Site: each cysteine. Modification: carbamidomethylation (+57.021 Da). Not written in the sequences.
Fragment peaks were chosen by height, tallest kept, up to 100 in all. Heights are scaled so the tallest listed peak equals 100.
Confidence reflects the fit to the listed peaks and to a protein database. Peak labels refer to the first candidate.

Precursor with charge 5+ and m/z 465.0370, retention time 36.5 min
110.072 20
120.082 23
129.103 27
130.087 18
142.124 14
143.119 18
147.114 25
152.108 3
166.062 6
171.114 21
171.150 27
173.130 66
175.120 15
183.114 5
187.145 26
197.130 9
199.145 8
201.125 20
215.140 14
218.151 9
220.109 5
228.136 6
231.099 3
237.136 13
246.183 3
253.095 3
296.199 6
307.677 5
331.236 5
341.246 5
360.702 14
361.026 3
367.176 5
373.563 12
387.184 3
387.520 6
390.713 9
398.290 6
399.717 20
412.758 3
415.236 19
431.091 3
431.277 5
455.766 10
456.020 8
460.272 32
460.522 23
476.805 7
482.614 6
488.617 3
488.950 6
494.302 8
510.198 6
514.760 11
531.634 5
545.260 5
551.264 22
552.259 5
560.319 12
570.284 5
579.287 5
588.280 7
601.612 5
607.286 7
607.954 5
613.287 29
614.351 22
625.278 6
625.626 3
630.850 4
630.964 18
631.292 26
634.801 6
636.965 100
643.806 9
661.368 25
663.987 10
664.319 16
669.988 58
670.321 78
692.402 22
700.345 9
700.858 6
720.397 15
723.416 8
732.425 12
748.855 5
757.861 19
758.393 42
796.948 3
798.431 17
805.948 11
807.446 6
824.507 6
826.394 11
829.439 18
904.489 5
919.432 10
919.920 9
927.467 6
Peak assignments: 110.072 imm(H), 175.120 y(1), 187.145 a(2), 197.130 b(2)-H2O, 215.140 b(2), 228.136 internal-VAG, 296.199 b(3)-H2O, 390.713 y(6)-H2O++, 399.717 y(6)++, 431.277 y(3), 514.760 y(8)++, 551.264 y(13)+++, 560.319 y(4), 570.284 y(9)-H2O++, 579.287 y(9)++, 613.287 y(15)+++, 630.964 b(17)+++, 631.292 b(17)+++ M+1, 634.801 y(10)-H2O++, 636.965 y(16)+++, 643.806 y(10)++, 661.368 y(5), 669.988 y(17)+++, 670.321 y(17)+++ M+1, 700.345 y(11)++, 748.855 y(12)-H2O++, 757.861 y(12)++, 798.431 y(6), 807.446 b(8), 826.394 y(13)++, 919.432 y(15)++, 927.467 y(7)
Assignment: ITVVAGEHN(+0.98)IEETEHTEQKR
Confidence in the match: 99%
PTMs: deamidation on N9 | Molecular formula: C97H157N29O37 | Calculated mass: 2320.1295 Da | Mass error: +8.2 ppm | Matched intensity: 44% | Protein match: Coagulation factor IX (F9, P00740) | Protein's organism: Homo sapiens | Measured neutral mass: 2320.149 Da | Order taken from the database: I1-T2, G6-E7, Q18-K19

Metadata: Source organism: Homo sapiens. The proteins underwent trypsin digestion. Peptide fragmentation: HCD.